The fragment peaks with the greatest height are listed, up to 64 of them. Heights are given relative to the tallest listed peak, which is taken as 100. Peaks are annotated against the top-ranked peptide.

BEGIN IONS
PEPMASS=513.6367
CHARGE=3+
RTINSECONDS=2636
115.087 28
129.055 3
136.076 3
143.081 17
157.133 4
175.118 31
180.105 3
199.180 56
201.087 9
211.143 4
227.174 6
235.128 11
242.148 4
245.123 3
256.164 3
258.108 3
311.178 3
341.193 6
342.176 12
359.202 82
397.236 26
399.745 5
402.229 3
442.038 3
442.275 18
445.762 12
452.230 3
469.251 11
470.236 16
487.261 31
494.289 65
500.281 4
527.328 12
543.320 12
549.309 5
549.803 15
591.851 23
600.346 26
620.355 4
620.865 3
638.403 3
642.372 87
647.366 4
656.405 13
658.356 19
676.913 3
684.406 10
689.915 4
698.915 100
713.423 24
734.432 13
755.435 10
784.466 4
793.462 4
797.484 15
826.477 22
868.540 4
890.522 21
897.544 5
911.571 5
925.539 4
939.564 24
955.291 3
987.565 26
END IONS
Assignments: 115.087 is a2 | 143.081 is b2 | 175.118 is y1 | 180.105 is y3(2+) | 199.180 is LI-CO internal | 227.174 is LI internal | 235.128 is y4-H2O(2+) | 242.148 is IQ internal | 245.123 is y2-NH3 | 256.164 is b3 | 341.193 is y3-H2O | 342.176 is y3-NH3 | 359.202 is y3 | 469.251 is y4-H2O | 470.236 is y4-NH3 | 487.261 is y4 | 500.281 is LTER internal | 527.328 is y9(2+) | 591.851 is y10(2+) | 600.346 is y5 | 642.372 is y11(2+) | 689.915 is y12-H2O(2+) | 698.915 is y12(2+) | 713.423 is y6 | 734.432 is y13(2+) | 755.435 is b7 | 784.466 is y7 | 826.477 is b8 | 897.544 is y8 | 939.564 is b9
Match: AALTERLALIQPSR (99%)
Error: -3.7 ppm
Intensity explained: 67%
Bond coverage: 12 of 13
Source protein: Phosphoserine phosphatase (PSPH, P78330)
Protein positions: 60-73
Organism: Homo sapiens
Stretches of unproven order: P12-S13

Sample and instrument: The sample derives from Homo sapiens. The proteins had been digested by trypsin. Note that fragmentation was by HCD.